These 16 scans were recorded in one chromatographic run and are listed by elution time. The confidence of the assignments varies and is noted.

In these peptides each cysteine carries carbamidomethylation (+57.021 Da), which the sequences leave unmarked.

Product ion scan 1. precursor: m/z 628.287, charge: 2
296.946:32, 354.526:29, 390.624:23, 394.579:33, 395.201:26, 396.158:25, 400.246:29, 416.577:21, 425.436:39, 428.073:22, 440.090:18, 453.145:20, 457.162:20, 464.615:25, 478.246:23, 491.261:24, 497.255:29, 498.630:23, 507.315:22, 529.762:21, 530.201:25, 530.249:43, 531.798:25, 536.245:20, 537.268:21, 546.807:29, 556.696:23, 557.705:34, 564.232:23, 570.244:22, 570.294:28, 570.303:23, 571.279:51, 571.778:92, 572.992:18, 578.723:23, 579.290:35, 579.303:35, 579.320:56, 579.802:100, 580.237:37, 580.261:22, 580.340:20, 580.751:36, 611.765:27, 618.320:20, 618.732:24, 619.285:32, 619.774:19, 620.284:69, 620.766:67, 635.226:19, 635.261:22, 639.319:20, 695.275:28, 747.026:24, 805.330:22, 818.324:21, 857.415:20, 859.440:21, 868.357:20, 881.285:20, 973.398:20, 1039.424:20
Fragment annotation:
579.30  prec-98(2+)
619.29  prec-18(2+)
695.28  b7
564.23  y12(2+)
618.32  y7
868.36  y9-18
973.40  y10
619.77  prec-17(2+)
Rank 1: KGPSS[Phospho]TGASGQAK
Confidence: 0.40
Alternatives: KGPS[Phospho]STGASGQAK [0.35]; KGPSST[Phospho]GASGQAK [0.15]
Protein's organism: Homo sapiens

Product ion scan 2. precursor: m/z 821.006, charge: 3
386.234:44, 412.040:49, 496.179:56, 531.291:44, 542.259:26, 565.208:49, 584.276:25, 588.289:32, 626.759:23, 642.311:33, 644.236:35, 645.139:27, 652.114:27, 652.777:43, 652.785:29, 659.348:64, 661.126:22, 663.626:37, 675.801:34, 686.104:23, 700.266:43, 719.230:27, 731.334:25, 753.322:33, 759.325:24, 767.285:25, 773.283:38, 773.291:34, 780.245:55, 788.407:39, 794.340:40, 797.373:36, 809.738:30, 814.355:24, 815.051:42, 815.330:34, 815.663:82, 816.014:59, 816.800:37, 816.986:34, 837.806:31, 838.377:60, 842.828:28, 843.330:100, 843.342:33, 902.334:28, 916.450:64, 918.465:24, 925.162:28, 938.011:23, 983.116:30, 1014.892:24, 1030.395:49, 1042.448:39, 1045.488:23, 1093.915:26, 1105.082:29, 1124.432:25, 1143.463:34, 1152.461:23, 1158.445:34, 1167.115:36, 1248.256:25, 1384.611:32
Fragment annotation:
815.66  prec-17(3+) isotope
916.45  y7
659.35  y5
531.29  y4
773.28  b14(2+)
644.24  b12(2+)
1158.45  b11
815.33  prec-17(3+)
642.31  y5-17
837.81  b15(2+)
1093.92  b19(2+)
1045.49  y8
Rank 1: S[Phospho]ASNGSKTDTEEEEEQQQQQK
Confidence: 0.35
Alternatives: SASNGS[Phospho]KTDTEEEEEQQQQQK [0.20]; SAS[Phospho]NGSKTDTEEEEEQQQQQK [0.20]; SASNGSKT[Phospho]DTEEEEEQQQQQK [0.05]
Protein's organism: Homo sapiens

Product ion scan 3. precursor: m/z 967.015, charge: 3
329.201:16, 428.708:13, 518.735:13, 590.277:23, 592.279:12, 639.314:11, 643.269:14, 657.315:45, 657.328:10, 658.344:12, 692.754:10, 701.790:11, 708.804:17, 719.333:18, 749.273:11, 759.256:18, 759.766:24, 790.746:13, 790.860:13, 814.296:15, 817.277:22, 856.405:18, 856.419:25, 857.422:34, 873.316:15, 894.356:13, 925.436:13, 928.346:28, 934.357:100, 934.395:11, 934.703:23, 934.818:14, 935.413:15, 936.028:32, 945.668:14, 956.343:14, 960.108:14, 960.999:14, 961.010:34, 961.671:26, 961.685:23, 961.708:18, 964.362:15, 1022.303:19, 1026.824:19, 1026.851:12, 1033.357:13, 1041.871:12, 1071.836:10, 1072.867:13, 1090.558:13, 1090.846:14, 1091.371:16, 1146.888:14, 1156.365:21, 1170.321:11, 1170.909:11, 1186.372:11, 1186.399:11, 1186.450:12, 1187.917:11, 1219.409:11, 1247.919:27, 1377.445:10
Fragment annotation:
934.36  prec-98(3+)
657.32  b6
961.01  prec-18(3+)
1247.92  b21(2+)
856.42  b8
590.28  y5
1022.30  y16(2+)
719.33  y6
759.26  y12(2+)
1090.85  b18(2+)
1146.89  b19-17(2+)
1072.87  y18-98(2+)
428.71  b8(2+)
925.44  b9-98
1041.87  b18-98(2+)
749.27  b13(2+)
1219.41  b20(2+)
1186.37  y19(2+)
639.31  b6-18
1377.45  y23-17(2+)
692.75  y11-18(2+)
Rank 1: KAQEAEAQS[Phospho]EDDDEDT[Phospho]EEEQGEEK
Confidence: 0.90
Alternatives: nothing close
Calculated monoisotopic mass: 2898.0125 Da; Cleavages seen: 9 of 23; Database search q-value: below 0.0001; Protein's organism: Homo sapiens

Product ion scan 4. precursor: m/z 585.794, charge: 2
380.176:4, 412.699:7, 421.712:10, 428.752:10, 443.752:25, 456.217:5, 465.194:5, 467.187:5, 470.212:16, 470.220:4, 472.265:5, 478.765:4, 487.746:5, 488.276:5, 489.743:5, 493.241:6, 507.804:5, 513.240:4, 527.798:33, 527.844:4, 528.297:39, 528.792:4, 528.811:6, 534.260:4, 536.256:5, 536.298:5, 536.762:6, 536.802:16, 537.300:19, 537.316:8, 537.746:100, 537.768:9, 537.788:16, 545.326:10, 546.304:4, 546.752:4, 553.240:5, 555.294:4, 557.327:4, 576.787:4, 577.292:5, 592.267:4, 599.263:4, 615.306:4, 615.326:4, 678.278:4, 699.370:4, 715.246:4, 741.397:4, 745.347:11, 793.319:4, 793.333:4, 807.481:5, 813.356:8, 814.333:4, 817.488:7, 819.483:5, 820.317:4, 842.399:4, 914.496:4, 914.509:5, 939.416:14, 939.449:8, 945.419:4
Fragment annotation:
528.30  y5-17
443.75  y9-98(2+)
537.30  prec-98(2+) isotope
536.80  prec-98(2+)
545.33  y5
817.49  y8
536.76  y10(2+) isotope
536.26  y10(2+)
577.29  prec-18(2+) isotope
576.79  prec-18(2+)
Rank 1: VSS[Phospho]SGKPTSLK
Confidence: 0.70
Alternatives: VSSS[Phospho]GKPTSLK [0.10]
Protein's organism: Homo sapiens

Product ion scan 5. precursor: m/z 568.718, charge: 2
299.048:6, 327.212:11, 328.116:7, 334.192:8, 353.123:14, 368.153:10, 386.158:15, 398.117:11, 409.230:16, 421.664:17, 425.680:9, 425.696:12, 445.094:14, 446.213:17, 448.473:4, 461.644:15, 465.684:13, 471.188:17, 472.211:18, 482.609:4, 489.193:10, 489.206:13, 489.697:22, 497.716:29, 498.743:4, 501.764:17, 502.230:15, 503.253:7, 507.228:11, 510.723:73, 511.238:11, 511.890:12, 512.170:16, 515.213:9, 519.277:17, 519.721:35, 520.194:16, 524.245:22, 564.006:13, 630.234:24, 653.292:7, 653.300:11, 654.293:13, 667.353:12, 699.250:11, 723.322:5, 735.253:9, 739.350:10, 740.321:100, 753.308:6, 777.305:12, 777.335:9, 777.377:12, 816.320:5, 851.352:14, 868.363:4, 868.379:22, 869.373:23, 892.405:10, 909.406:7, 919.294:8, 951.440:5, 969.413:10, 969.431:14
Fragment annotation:
740.32  y6
630.23  b6-98
524.25  y4
868.38  y7
851.35  y7-17
969.43  y8
777.31  b7-98
515.21  b5-98
653.29  y5
Rank 1: S[Phospho]TQSEDFSR
Confidence: 0.95
Alternatives: nothing close
Calculated monoisotopic mass: 1135.4183 Da; Cleavages seen: 5 of 8; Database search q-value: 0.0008; Protein's organism: Homo sapiens

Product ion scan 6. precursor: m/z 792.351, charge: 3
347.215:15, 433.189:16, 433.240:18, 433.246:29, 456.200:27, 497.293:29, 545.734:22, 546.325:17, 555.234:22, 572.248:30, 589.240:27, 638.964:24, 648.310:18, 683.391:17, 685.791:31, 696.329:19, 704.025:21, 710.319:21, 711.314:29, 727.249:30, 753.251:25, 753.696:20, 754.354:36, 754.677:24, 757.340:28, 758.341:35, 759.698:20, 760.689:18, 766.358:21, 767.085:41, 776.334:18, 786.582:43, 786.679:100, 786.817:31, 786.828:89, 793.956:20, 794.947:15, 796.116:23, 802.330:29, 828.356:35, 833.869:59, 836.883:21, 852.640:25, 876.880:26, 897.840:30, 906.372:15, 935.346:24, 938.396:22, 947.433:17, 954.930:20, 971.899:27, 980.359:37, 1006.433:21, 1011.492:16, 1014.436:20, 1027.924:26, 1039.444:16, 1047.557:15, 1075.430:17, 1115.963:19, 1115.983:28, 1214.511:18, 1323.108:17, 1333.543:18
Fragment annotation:
786.68  prec-17(3+)
971.90  b17(2+)
938.40  b8
555.23  b10-17(2+)
433.24  y4
546.33  y5
1039.44  b9
Rank 1: DSHEQLNNTSSSS[Phospho]PQHLSAQK
Confidence: 0.55
Alternatives: DSHEQLNNTSSS[Phospho]SPQHLSAQK [0.15]; DSHEQLNNTSS[Phospho]SSPQHLSAQK [0.10]; DSHEQLNNTS[Phospho]SSSPQHLSAQK [0.05]
Protein's organism: Homo sapiens

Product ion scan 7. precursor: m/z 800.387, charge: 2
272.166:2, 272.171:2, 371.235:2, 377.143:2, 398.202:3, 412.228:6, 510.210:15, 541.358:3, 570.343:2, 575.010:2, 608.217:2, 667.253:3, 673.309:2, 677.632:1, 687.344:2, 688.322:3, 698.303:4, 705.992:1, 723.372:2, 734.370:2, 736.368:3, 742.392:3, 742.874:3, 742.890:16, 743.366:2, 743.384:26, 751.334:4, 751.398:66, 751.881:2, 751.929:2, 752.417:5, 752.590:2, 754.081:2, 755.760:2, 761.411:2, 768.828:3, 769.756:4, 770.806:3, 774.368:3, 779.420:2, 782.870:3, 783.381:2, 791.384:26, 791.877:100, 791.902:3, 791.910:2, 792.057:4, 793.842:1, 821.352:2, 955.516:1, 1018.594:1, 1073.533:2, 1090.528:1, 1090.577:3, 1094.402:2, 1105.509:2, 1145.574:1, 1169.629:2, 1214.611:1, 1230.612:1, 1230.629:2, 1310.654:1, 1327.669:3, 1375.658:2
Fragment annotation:
791.88  prec-17(2+)
751.40  prec-98(2+)
791.38  prec-18(2+)
510.21  y4
412.23  y4-98
1327.67  b14-98
1090.58  b11
736.37  y14(2+)
608.22  y5-17
272.17  y2
821.35  y7
1073.53  b11-17
1105.51  y10
723.37  y7-98
761.41  b8-18
1230.63  b13-98
779.42  b8
Rank 1: QPPTAAGRPVDAS[Phospho]PR
Confidence: 0.90
Alternatives: nothing close
Calculated monoisotopic mass: 1598.7566 Da; Cleavages seen: 5 of 14; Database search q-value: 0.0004; Protein's organism: Homo sapiens

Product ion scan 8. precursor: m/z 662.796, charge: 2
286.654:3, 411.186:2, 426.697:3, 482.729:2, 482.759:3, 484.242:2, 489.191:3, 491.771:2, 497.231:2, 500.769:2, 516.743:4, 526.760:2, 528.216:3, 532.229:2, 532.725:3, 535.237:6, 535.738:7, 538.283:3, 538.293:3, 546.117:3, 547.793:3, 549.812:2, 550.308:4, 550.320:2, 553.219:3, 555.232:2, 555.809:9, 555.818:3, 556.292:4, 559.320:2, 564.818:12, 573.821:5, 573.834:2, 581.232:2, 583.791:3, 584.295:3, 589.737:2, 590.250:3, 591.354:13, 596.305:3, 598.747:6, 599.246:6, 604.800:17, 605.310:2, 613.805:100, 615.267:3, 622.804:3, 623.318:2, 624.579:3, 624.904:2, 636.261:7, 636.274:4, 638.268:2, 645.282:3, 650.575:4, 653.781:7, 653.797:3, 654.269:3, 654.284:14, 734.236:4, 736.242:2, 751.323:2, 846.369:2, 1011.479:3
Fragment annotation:
613.81  prec-98(2+)
654.28  prec-17(2+)
653.78  prec-18(2+)
636.26  b5-18
556.29  b5-98
1011.48  b8
654.27  b5
589.74  b9(2+)
497.23  b8-18(2+)
751.32  b6
581.23  b9-17(2+)
Rank 1: RRSSS[Phospho]PFLS[Phospho]K
Confidence: 0.25
Alternatives: RRS[Phospho]SS[Phospho]PFLSK [0.25]; RRSS[Phospho]S[Phospho]PFLSK [0.15]; RRS[Phospho]SSPFLS[Phospho]K [0.10]

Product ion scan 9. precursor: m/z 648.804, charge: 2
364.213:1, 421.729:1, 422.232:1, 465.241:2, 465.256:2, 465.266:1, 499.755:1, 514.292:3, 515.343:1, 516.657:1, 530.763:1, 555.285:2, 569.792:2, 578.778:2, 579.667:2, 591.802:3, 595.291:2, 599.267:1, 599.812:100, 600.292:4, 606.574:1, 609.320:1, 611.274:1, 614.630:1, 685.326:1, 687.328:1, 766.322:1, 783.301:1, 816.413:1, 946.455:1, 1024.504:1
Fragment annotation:
599.81  prec-98(2+)
514.29  y4
465.24  y8(2+)
1024.50  b10-98
422.23  y7(2+) isotope
421.73  y7(2+)
783.30  b7
364.21  y6(2+)
499.76  y9-98(2+)
685.33  b7-98
Rank 1: SIS[Phospho]SDGRPLER
Confidence: 0.75
Alternatives: S[Phospho]ISSDGRPLER [0.10]; SISS[Phospho]DGRPLER [0.10]
Protein's organism: Homo sapiens

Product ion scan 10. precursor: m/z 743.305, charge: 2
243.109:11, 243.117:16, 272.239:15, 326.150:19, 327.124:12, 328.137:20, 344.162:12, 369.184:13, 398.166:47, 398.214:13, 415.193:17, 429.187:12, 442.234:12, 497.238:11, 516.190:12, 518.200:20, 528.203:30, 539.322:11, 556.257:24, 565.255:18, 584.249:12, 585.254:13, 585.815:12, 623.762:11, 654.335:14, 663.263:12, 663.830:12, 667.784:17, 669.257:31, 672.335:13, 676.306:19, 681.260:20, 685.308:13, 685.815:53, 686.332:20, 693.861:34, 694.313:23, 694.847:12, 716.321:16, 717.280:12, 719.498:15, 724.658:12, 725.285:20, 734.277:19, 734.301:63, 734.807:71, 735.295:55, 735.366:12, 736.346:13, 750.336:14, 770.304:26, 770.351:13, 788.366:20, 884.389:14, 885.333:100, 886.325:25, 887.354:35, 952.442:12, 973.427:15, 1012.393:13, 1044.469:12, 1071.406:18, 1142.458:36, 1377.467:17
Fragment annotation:
885.33  y7
734.81  prec-18(2+) isotope
734.30  prec-18(2+)
398.17  b4-17
1142.46  y9
669.26  y5
770.30  y6
694.31  prec-98(2+)
326.15  b3-18
1071.41  y8
415.19  b4
973.43  y8-98
672.34  y6-98
584.25  b5-17
327.12  b3-17
344.16  b3
1044.47  y9-98
442.23  y4-98
243.11  b2
Rank 1: QNTAWDTETS[Phospho]PR
Confidence: 0.85
Alternatives: QNTAWDTET[Phospho]SPR [0.10]
Calculated monoisotopic mass: 1484.5933 Da; Cleavages seen: 6 of 11; Protein's organism: Homo sapiens

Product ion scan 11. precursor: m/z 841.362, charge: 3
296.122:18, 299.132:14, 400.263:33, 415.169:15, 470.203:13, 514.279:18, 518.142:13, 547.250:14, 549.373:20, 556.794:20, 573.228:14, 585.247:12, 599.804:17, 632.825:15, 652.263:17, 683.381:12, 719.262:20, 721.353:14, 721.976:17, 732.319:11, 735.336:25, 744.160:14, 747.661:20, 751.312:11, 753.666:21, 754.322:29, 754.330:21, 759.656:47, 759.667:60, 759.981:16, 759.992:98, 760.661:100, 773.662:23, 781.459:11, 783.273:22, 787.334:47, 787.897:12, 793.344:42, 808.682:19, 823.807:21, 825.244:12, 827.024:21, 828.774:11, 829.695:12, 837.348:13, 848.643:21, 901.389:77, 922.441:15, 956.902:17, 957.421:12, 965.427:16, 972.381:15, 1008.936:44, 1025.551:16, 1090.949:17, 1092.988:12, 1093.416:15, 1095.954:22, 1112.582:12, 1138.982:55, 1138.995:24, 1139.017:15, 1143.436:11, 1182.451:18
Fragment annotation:
901.39  y16(2+)
759.67  y20(3+)
1008.94  y18(2+)
793.34  y21(3+)
400.26  y3
1139.00  y20(2+)
956.90  y17-17(2+)
599.80  y11(2+)
965.43  y17(2+)
Rank 1: GSTPYSQDSAY[Phospho]SSSTTSTSFKPR
Confidence: 0.60
Alternatives: GSTPYSQDSAYSSSTTS[Phospho]TSFKPR [0.05]; GSTPYSQDSAYS[Phospho]SSTTSTSFKPR [0.05]

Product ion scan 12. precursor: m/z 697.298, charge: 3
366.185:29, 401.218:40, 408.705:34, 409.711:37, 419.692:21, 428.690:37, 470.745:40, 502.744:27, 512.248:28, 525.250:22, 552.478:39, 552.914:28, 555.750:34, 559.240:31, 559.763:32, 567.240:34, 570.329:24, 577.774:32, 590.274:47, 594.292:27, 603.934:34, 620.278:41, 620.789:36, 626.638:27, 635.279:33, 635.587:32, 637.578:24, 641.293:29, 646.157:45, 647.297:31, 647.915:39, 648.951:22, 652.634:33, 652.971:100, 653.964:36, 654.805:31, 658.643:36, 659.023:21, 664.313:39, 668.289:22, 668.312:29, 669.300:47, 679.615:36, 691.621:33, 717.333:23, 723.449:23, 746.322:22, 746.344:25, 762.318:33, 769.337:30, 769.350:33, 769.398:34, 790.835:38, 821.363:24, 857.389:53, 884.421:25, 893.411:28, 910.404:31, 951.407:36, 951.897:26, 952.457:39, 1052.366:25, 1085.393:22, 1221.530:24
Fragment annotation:
620.28  y12-18(2+)
790.84  y15(2+)
428.69  y8(2+)
951.41  y18(2+)
691.62  prec-17(3+)
769.35  y7
762.32  y14(2+)
668.31  y6
570.33  y6-98
668.29  y19(3+)
419.69  y8-18(2+)
Rank 1: STPSHGS[Phospho]VSSLNSTGSLS[Phospho]PK
Confidence: 0.25
Alternatives: STPSHGSVS[Phospho]SLNSTGSLS[Phospho]PK [0.20]; STPSHGSVSS[Phospho]LNSTGSLS[Phospho]PK [0.15]; STPSHGSVSSLNS[Phospho]TGSLS[Phospho]PK [0.10]

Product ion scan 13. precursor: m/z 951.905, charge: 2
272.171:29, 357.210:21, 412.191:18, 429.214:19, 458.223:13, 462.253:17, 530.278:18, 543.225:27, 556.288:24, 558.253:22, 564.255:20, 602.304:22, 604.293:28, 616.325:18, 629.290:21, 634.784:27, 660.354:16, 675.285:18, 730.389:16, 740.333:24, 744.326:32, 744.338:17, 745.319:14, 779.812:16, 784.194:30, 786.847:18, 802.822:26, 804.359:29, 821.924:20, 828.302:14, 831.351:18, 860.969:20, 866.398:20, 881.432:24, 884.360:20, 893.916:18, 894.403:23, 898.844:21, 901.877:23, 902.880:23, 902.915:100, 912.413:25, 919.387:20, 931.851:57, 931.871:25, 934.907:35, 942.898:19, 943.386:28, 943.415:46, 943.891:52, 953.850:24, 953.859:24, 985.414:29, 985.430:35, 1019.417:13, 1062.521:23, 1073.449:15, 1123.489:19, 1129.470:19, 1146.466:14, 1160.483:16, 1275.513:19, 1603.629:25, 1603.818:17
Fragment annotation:
902.92  prec-98(2+)
943.89  prec-17(2+) isotope
985.43  y9
744.33  b6
272.17  a2
943.39  prec-17(2+)
1603.63  y15
558.25  b4
629.29  b5
357.21  y3-18
884.36  y8
942.90  prec-18(2+)
429.21  b3
831.35  b7
462.25  y4
660.35  y6
1019.42  b9
Rank 1: WLEEADSSTGS[Phospho]PTSIDK
Confidence: 0.95
Alternatives: nothing close
Calculated monoisotopic mass: 1901.7932 Da; Cleavages seen: 10 of 16

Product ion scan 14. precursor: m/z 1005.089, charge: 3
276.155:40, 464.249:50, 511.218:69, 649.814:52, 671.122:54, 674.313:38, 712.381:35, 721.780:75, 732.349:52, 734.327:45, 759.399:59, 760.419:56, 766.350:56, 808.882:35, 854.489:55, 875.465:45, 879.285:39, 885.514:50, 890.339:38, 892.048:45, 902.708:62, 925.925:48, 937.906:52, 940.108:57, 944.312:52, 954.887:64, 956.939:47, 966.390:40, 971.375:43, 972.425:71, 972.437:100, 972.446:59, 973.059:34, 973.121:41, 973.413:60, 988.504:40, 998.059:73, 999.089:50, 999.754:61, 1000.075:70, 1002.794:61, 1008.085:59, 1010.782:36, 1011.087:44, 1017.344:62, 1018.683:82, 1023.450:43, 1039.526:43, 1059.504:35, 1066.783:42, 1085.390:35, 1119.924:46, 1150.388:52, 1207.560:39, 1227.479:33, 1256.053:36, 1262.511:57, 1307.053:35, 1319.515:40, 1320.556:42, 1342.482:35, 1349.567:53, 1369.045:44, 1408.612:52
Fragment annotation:
972.43  prec-98(3+)
954.89  b17(2+)
759.40  b7-18
999.09  prec-18(3+)
1369.05  y24(2+)
1320.56  b24-98(2+)
276.16  y2
988.50  b9
1319.52  y23(2+)
1256.05  b23-98(2+)
1342.48  y11-17
Rank 1: YLVDGTKPNAGS[Phospho]EEISS[Phospho]EDDELVEEK
Confidence: 0.25
Alternatives: YLVDGTKPNAGSEEIS[Phospho]S[Phospho]EDDELVEEK [0.15]; YLVDGTKPNAGS[Phospho]EEIS[Phospho]SEDDELVEEK [0.10]

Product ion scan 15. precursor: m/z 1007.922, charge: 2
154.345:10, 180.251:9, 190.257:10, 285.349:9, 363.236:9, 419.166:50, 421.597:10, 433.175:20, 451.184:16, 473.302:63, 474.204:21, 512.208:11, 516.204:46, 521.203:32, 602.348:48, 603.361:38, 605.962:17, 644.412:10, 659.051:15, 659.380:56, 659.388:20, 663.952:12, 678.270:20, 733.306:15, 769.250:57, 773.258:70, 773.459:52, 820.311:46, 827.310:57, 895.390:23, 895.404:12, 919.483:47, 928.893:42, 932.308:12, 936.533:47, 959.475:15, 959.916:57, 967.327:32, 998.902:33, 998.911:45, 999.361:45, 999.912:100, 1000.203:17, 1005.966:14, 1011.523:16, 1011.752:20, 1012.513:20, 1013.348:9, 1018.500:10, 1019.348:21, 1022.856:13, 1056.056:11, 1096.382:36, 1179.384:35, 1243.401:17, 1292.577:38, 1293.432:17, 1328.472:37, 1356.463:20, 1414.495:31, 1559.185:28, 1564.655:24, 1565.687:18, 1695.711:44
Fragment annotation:
473.30  y5
659.38  y7
602.35  y6
919.48  y9
998.91  prec-18(2+)
928.89  y16(2+)
1328.47  a11
1179.38  b10-64
967.33  b8
1564.66  y14
433.18  b4-18
1356.46  b11
1243.40  b10
451.18  b4
Rank 1: TGYESGEY[Phospho]EM[Oxidation]LGEGLGVK
Confidence: 0.65
Alternatives: TGYES[Phospho]GEYEM[Oxidation]LGEGLGVK [0.25]
Protein's organism: Homo sapiens

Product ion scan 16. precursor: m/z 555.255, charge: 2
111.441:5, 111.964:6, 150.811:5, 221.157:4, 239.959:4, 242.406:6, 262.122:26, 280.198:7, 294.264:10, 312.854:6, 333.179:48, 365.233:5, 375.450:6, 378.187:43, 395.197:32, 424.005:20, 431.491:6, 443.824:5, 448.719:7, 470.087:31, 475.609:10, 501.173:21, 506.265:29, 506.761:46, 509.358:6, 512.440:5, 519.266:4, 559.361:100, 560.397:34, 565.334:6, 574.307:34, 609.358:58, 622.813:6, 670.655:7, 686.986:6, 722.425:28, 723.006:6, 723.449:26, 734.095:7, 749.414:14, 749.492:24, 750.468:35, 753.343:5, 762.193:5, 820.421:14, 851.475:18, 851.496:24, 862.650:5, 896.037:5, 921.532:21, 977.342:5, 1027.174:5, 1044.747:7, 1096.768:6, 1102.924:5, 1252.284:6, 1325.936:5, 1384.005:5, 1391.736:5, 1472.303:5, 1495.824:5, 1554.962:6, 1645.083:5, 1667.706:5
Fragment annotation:
395.20  y3
506.27  prec-98(2+)
722.43  y6
501.17  b4
Rank 1: SGY[Phospho]ITIGYR
Confidence: 0.85
Alternatives: nothing close
Calculated monoisotopic mass: 1108.4954 Da; Cleavages seen: 3 of 8; Protein's organism: Homo sapiens

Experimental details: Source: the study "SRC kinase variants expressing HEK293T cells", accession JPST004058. Sample species: Homo sapiens. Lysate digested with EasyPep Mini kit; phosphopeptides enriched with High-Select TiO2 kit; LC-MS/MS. Sample conditions: strain: HEK293T; material: cell lysate; extract: TiO2 phosphopeptide enrichment. The digestion used trypsin.